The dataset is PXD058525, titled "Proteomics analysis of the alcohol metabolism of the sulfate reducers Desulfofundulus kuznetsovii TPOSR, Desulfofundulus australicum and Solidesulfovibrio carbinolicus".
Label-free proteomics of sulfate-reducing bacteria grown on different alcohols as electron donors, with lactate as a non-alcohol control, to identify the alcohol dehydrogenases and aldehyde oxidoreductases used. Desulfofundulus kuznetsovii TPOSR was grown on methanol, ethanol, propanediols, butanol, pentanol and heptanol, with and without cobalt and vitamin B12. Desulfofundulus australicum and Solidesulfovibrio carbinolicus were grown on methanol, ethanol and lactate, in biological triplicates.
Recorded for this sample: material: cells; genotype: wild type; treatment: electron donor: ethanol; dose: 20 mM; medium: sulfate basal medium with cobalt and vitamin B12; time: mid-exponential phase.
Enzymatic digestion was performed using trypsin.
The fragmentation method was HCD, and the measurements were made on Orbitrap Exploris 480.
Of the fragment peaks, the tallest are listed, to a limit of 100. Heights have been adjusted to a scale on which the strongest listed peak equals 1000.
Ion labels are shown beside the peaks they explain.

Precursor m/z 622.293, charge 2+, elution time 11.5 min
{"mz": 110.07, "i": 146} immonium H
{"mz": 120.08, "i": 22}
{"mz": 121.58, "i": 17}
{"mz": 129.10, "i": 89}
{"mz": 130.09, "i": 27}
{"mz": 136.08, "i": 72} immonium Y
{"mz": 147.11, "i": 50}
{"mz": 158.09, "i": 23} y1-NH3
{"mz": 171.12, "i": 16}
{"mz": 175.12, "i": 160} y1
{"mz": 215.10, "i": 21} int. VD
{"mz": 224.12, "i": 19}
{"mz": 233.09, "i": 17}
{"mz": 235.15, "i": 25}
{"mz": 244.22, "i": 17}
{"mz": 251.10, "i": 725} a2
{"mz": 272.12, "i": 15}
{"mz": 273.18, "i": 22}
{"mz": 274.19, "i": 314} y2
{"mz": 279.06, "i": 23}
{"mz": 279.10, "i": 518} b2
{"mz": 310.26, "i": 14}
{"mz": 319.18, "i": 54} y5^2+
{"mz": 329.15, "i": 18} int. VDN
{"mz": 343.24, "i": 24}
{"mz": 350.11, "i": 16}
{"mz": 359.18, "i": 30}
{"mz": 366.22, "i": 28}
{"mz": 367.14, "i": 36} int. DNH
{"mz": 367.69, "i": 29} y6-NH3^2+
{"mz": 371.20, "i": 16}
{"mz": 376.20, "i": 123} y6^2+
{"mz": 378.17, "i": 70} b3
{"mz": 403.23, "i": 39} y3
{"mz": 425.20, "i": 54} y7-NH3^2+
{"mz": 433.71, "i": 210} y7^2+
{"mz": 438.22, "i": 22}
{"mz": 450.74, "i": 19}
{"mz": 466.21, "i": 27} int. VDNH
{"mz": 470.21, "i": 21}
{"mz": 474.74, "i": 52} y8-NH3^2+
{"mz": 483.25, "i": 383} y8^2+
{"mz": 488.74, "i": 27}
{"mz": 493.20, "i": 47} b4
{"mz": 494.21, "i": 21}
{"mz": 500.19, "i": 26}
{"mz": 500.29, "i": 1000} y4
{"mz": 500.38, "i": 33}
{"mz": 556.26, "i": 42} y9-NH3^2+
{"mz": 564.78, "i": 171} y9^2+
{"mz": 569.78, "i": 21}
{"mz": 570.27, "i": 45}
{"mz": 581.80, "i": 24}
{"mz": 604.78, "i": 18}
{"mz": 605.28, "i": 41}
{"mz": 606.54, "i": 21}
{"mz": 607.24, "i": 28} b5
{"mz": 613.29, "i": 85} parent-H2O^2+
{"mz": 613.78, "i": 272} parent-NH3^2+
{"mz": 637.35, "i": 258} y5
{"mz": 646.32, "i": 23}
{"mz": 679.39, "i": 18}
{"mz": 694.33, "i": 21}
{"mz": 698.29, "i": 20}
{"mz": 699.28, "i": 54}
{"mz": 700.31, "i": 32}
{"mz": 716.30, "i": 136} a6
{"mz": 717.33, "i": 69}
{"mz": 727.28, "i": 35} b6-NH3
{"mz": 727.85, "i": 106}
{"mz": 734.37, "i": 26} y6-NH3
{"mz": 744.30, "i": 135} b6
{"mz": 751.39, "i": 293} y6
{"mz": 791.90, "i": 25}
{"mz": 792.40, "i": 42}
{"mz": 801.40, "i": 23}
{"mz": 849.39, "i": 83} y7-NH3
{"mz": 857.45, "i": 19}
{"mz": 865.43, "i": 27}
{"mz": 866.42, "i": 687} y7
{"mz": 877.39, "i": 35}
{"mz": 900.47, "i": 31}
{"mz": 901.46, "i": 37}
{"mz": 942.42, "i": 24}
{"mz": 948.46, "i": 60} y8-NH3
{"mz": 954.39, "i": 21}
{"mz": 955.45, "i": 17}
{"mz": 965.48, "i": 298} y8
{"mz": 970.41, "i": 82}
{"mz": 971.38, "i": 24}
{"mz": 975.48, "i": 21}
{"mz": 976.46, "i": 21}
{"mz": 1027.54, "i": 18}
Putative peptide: DYVDNHPEVR, probability 99%
PTMs: none; Chemical formula: C53H78N16O19; Theoretical neutral mass: 1242.5629 Da; Explained intensity: 80%; Backbone bonds with an ion: 9 of 9; Neutral mass: 1242.571 Da; Order not shown by the fragments: none